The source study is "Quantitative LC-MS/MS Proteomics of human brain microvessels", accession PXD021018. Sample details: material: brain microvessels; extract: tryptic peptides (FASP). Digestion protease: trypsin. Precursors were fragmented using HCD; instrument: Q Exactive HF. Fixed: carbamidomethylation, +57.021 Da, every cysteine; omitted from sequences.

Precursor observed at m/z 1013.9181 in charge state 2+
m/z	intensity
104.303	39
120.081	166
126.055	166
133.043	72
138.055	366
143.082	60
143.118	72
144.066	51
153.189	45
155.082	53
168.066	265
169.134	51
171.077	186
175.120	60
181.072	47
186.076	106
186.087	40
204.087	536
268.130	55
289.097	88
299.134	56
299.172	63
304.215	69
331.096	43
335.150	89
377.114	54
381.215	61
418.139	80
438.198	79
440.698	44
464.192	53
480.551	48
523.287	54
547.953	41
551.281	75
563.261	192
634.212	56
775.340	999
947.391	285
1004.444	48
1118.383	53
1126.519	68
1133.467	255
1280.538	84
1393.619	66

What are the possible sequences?
SECQELFWGDPDVECR, very strong

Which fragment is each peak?
immonium F (120.081); immonium C(cam) (133.043); y1 (175.120); int(CQ) (289.097); y2 (335.150); b3 (377.114); int(ECQ) (418.139); y3 (464.192); y4 (563.261); b5 (634.212); y6 (775.340); y8 (947.391); y9 (1133.467); y10 (1280.538); y11 (1393.619)

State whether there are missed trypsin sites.
Missed cleavages: none.